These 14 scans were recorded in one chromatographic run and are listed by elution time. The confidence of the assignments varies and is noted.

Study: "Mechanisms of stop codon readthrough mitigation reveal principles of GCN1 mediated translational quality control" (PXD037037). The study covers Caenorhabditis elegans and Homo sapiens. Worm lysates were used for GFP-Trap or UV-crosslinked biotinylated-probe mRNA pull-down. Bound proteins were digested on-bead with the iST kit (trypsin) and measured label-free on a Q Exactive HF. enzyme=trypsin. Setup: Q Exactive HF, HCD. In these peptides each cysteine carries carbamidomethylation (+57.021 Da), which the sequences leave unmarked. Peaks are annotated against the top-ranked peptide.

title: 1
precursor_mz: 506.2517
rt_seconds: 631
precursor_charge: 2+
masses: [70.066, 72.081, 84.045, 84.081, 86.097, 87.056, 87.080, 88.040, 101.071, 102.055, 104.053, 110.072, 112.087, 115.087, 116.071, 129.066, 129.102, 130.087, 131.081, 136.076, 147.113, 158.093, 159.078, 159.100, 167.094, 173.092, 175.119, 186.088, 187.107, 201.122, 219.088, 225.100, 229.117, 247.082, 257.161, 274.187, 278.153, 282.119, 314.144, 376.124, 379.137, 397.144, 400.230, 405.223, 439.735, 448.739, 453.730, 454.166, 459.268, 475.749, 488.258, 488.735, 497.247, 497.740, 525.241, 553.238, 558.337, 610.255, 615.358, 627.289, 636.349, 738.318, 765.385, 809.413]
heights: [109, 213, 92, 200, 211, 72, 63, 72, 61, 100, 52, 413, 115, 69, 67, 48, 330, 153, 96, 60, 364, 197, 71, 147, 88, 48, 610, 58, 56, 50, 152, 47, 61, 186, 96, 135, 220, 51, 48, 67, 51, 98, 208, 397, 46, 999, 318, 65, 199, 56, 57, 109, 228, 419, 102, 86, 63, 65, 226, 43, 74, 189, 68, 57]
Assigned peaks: none made
Matches: no confident match

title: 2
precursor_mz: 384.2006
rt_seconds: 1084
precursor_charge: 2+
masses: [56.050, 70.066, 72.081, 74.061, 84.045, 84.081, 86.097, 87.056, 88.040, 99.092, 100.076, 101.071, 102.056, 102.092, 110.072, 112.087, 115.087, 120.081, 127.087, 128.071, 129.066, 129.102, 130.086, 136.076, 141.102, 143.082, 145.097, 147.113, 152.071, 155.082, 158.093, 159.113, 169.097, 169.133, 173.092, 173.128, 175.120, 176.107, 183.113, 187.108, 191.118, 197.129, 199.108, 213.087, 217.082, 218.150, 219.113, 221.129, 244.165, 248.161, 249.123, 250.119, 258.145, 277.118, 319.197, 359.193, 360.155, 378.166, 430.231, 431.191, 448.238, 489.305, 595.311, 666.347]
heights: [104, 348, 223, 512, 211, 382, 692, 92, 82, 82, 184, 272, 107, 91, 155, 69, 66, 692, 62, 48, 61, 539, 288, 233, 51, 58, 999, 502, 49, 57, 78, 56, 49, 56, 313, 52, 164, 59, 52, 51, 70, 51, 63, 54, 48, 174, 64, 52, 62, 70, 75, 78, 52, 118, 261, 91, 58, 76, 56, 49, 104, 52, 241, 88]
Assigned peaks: [(74.061, "a1"), (84.045, "imm E-H2O"), (84.081, "imm K-NH3"), (102.056, "imm E"), (120.081, "imm F"), (129.102, "y1-H2O"), (130.086, "y1-NH3"), (145.097, "a2"), (147.113, "y1"), (155.082, "b2-H2O"), (173.092, "b2"), (191.118, "int AF-CO"), (218.150, "y2"), (219.113, "int AF"), (249.123, "int FE-CO"), (277.118, "int FE"), (319.197, "y3"), (360.155, "int FET-H2O"), (378.166, "int FET"), (430.231, "y4-H2O"), (431.191, "b4-H2O"), (448.238, "y4"), (595.311, "y5"), (666.347, "y6")]
Matches: {"TAFETAK": "very high, 98%"}
Mods: none; Explained intensity: 58%; Source protein: Cytochrome Oxidase Assembly subunits (coa-1, D6RYE0); Taxon: Caenorhabditis elegans; Order not shown by the fragments: none

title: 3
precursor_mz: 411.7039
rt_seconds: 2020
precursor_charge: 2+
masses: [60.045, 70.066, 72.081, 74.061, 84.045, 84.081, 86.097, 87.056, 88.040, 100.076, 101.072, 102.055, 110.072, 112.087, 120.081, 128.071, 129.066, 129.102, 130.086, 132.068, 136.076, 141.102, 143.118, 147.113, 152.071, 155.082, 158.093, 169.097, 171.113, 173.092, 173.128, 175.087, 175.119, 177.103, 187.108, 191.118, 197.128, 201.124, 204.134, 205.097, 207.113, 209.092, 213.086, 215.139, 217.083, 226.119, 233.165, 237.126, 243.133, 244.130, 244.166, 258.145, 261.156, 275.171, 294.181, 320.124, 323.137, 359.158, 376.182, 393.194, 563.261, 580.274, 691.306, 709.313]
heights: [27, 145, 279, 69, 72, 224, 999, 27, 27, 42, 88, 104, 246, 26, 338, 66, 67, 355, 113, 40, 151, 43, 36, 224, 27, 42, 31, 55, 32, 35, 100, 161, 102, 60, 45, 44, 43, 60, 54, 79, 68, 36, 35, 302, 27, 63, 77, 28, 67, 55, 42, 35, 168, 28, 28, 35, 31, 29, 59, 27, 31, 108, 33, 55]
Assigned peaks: [(84.045, "imm E-H2O"), (84.081, "imm K-NH3"), (86.097, "imm L/I"), (87.056, "imm N"), (88.040, "imm D"), (102.055, "imm E"), (120.081, "imm F"), (129.102, "y1-H2O"), (130.086, "y1-NH3"), (147.113, "y1"), (177.103, "int GF-CO"), (205.097, "int GF"), (215.139, "a2"), (243.133, "b2"), (244.130, "y2-NH3"), (261.156, "y2"), (320.124, "int GFD"), (359.158, "y3-NH3"), (376.182, "y3"), (580.274, "y5"), (691.306, "y6-H2O"), (709.313, "y6")]
Matches: {"LEGFDNK": "high, 85%"}
Mods: none; Explained intensity: 57%; Source protein: Glycine--tRNA ligase (gars-1, Q10039); Taxon: Caenorhabditis elegans; Order not shown by the fragments: G3-F4

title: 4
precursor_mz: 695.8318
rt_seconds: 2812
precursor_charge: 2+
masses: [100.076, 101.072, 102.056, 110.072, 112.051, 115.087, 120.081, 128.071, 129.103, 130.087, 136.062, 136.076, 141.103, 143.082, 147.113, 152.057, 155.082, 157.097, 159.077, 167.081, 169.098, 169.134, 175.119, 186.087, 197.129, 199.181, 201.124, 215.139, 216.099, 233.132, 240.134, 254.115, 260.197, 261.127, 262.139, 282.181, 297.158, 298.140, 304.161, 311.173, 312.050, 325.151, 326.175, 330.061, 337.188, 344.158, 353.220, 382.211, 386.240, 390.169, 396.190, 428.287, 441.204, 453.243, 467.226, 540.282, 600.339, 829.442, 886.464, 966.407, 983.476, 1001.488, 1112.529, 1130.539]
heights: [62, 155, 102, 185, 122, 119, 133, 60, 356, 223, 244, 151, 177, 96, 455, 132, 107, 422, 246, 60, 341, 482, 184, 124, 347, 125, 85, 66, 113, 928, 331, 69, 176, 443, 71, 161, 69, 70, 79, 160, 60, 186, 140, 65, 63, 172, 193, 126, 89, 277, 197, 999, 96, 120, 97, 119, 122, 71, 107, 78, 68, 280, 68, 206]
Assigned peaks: none made
Matches: unknown

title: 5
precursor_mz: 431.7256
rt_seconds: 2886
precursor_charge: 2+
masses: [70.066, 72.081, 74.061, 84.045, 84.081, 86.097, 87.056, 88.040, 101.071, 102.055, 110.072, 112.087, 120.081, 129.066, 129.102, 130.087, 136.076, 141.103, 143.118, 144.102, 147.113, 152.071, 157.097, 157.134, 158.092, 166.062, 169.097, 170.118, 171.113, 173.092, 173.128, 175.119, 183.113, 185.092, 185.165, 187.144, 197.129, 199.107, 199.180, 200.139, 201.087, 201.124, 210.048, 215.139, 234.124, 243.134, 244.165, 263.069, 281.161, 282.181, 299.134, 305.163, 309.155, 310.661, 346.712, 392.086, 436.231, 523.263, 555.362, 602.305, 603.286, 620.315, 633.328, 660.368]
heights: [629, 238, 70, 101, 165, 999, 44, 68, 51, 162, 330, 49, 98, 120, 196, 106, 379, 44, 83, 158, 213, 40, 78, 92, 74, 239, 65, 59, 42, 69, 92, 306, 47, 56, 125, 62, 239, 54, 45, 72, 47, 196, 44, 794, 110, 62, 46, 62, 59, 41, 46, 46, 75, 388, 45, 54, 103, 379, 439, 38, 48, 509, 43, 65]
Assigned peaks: [(70.066, "imm P"), (84.045, "imm E-H2O"), (86.097, "imm L/I"), (87.056, "imm N"), (102.055, "a1"), (112.087, "imm R-NH3"), (120.081, "imm F"), (157.097, "int PS-CO"), (158.092, "y1-NH3"), (175.119, "y1"), (185.092, "int PS"), (215.139, "a2"), (243.134, "b2"), (299.134, "int PSN"), (305.163, "y2-NH3"), (310.661, "y5++"), (436.231, "y3"), (523.263, "y4"), (602.305, "y5-H2O"), (603.286, "y5-NH3"), (620.315, "y5")]
Matches: {"EIPSNFR": "low, 45%"}

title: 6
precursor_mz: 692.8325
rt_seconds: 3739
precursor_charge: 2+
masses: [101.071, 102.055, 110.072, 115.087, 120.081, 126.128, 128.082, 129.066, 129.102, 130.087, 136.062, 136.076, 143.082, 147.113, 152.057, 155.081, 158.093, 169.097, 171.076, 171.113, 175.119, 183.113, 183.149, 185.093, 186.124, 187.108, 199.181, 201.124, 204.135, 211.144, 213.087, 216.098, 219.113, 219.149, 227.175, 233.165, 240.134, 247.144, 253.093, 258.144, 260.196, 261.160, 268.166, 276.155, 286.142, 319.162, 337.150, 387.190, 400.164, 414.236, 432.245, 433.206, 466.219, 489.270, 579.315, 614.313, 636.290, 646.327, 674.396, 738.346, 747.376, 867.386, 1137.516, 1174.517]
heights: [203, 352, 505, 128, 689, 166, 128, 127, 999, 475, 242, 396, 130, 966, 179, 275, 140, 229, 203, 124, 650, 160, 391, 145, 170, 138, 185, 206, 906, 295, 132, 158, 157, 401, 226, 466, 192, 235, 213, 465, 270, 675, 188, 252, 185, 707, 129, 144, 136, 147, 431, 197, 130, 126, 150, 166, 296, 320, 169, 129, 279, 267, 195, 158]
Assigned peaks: none made
Matches: no reliable match

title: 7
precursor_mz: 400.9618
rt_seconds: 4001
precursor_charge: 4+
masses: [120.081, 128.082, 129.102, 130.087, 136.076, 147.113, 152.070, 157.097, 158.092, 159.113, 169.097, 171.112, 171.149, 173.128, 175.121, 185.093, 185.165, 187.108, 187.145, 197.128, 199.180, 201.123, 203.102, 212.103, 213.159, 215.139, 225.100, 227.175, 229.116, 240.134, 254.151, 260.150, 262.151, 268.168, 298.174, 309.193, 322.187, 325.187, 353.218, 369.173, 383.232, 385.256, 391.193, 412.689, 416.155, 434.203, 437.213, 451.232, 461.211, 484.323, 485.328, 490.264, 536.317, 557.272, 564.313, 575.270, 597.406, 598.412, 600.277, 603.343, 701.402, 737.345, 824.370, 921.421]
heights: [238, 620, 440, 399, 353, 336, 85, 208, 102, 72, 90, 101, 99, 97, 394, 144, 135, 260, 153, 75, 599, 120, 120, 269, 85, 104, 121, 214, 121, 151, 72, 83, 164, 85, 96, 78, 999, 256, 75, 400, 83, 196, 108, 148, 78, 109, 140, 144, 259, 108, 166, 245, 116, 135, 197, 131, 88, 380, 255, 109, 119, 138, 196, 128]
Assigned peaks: [(120.081, "b2-H2O++"), (136.076, "imm Y"), (158.092, "y1-NH3"), (169.097, "b3-NH3++"), (175.121, "y1"), (240.134, "b2-NH3"), (322.187, "y2"), (325.187, "int PNL"), (369.173, "y5++"), (412.689, "y6++"), (416.155, "int HYD"), (437.213, "y3"), (451.232, "b4-NH3"), (461.211, "y7++"), (564.313, "b5-NH3"), (600.277, "y4"), (737.345, "y5"), (824.370, "y6"), (921.421, "y7")]
Matches: {"QKPNLVPSHYDFR": "very high, 99%"}
Mods: none; Explained intensity: 38%; Source protein: COX5B-domain-containing protein (cox-5b, P90849); Taxon: Caenorhabditis elegans; Order not shown by the fragments: Q1-V6

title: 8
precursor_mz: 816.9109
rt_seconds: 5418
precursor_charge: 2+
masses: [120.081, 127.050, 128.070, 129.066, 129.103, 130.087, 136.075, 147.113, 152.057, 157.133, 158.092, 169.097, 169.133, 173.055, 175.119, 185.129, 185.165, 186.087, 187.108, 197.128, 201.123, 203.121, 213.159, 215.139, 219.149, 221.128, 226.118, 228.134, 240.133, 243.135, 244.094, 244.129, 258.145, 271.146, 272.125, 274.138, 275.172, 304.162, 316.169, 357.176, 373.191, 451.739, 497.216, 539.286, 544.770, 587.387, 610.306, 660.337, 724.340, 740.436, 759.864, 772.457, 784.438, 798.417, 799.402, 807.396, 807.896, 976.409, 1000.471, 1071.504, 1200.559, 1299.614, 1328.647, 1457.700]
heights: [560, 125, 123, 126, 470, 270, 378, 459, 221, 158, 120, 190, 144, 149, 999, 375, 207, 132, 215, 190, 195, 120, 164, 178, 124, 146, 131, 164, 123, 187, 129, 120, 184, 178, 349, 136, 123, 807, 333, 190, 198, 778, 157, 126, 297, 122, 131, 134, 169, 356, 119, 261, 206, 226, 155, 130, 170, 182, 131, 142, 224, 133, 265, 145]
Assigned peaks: none made
Matches: unknown

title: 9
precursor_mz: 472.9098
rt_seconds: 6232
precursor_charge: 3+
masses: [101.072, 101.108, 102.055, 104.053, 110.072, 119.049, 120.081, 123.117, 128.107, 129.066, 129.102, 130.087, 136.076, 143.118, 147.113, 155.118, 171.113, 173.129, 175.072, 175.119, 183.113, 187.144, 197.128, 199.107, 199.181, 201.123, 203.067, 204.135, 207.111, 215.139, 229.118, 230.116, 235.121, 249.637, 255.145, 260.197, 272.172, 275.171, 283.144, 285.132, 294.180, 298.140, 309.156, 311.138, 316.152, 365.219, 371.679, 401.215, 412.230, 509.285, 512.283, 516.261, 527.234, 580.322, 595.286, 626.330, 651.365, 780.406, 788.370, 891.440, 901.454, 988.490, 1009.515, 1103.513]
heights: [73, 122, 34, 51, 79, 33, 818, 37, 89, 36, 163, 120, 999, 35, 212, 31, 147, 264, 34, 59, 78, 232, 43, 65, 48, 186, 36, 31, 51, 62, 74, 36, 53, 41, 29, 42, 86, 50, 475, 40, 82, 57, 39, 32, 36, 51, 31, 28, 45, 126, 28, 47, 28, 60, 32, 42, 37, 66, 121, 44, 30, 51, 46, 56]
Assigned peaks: [(101.108, "imm K"), (102.055, "imm E"), (104.053, "imm M"), (120.081, "imm F"), (129.102, "y1-H2O"), (130.087, "y1-NH3"), (147.113, "y1"), (201.123, "a2"), (229.118, "b2"), (294.180, "y2"), (298.140, "int DIS-H2O"), (316.152, "int DIS"), (512.283, "y4"), (516.261, "b5"), (901.454, "y7"), (988.490, "y8")]
Matches: {"LDISSEM(ox)IAFFK": "low, 60%"}

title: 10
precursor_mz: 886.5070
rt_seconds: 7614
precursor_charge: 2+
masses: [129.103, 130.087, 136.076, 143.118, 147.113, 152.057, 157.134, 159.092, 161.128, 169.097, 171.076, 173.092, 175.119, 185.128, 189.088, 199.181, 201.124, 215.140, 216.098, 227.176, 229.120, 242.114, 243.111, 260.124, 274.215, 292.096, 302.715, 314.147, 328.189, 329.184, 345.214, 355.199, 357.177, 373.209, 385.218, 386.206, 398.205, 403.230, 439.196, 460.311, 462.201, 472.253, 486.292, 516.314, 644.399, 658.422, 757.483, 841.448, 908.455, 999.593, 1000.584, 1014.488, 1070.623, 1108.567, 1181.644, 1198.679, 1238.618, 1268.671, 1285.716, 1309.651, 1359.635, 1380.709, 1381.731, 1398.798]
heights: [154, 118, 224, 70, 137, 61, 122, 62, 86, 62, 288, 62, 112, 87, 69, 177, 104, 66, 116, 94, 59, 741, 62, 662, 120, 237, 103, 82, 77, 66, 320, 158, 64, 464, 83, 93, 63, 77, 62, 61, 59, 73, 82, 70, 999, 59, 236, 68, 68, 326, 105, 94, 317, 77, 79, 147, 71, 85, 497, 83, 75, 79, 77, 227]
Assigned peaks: none made
Matches: no confident match

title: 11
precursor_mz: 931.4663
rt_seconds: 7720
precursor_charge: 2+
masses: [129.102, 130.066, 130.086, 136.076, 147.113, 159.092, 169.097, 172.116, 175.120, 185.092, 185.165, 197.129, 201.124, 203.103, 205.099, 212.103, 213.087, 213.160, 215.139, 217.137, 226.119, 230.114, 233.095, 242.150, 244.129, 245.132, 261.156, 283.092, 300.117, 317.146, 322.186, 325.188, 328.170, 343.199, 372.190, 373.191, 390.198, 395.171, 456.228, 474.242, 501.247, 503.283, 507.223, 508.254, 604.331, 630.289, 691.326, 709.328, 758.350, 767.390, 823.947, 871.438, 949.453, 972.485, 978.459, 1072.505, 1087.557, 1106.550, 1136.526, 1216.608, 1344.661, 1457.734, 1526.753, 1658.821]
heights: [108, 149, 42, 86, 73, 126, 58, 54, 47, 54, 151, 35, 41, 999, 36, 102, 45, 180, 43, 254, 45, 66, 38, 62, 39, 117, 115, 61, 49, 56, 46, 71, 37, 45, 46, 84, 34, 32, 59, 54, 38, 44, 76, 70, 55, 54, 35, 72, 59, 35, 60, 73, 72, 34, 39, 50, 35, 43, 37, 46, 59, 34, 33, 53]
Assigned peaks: none made
Matches: not identified

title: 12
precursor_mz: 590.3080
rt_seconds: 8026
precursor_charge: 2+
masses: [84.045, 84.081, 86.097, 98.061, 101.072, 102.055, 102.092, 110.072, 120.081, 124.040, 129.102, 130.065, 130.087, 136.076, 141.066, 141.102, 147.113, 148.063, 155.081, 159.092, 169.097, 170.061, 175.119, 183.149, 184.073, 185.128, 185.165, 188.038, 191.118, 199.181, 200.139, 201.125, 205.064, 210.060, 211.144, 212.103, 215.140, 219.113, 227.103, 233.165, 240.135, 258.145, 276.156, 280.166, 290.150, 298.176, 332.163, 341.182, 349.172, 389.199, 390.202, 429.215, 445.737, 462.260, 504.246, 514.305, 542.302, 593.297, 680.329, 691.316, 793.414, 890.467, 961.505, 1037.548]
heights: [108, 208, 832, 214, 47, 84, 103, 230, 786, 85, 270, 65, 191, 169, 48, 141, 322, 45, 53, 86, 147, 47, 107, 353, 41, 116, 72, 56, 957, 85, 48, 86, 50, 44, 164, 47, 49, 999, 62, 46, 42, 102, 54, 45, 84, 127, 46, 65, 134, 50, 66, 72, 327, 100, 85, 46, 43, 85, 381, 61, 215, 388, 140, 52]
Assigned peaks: none made
Matches: unassigned

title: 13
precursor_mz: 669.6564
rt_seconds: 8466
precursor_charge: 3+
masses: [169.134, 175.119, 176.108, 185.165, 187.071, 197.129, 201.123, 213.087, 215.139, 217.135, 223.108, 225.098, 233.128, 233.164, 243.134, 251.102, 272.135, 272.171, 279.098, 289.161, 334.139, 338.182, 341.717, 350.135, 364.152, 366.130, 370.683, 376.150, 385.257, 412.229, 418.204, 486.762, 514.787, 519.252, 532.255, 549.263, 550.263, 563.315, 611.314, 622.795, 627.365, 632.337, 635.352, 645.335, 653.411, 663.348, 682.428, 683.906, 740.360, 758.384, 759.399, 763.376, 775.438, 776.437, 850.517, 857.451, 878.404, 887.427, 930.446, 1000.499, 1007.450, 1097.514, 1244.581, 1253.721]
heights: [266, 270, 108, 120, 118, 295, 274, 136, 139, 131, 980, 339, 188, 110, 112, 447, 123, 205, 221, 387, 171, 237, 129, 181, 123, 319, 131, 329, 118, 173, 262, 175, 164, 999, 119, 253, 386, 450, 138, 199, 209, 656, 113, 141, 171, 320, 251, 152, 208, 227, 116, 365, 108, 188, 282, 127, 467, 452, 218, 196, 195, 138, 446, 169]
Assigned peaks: [(175.119, "y1"), (217.135, "a2"), (272.135, "y2-NH3"), (289.161, "y2"), (418.204, "y3"), (519.252, "y4"), (611.314, "int PERID"), (622.795, "b10++"), (632.337, "y5"), (740.360, "int PERIDE"), (758.384, "b6"), (763.376, "y6"), (878.404, "y7"), (887.427, "b7"), (930.446, "y15++"), (1007.450, "y8"), (1244.581, "b10")]
Matches: {"FPERIDELEDMLTENR": "very high, 99%"}
Mods: none; Explained intensity: 36%; Source protein: Probable NADH dehydrogenase [ubiquinone] iron-sulfur protein 2, mitochondrial (gas-1, Q93873); Taxon: Caenorhabditis elegans; Order not shown by the fragments: P2-D6

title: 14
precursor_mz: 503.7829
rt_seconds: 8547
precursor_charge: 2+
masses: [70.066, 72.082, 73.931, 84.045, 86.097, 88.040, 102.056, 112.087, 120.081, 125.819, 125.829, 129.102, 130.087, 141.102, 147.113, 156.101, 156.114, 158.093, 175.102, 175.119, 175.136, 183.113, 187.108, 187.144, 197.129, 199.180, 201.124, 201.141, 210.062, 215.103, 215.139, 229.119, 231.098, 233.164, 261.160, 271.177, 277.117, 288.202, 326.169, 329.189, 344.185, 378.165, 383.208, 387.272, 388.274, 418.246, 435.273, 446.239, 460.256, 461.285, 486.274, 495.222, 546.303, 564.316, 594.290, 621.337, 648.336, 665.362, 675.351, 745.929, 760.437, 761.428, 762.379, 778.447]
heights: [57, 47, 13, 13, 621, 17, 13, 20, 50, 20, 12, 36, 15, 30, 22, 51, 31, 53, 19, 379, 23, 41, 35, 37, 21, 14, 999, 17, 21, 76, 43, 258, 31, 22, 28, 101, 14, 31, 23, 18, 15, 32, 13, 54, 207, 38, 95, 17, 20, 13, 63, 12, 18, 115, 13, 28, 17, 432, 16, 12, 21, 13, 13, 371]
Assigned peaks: [(84.045, "imm E-H2O"), (86.097, "imm L/I"), (88.040, "a1"), (102.056, "imm E"), (112.087, "imm R-NH3"), (120.081, "imm F"), (158.093, "y1-NH3"), (175.119, "y1"), (187.144, "int IT-CO"), (197.129, "int IT-H2O"), (201.124, "a2"), (215.139, "int IT"), (229.119, "b2"), (231.098, "int TE"), (233.164, "int FL-CO"), (261.160, "int FL"), (271.177, "y2-NH3"), (277.117, "int EF"), (288.202, "y2"), (378.165, "int TEF"), (418.246, "y3-NH3"), (435.273, "y3"), (546.303, "y4-H2O"), (564.316, "y4"), (648.336, "y5-NH3"), (665.362, "y5"), (760.437, "y6-H2O"), (761.428, "y6-NH3"), (778.447, "y6")]
Matches: {"DIITEFLR": "high, 95%"}
Mods: none; Explained intensity: 78%; Source protein: DNA-directed RNA polymerase subunit (rpoa-1, G5ED21); Taxon: Caenorhabditis elegans; Order not shown by the fragments: D1-I2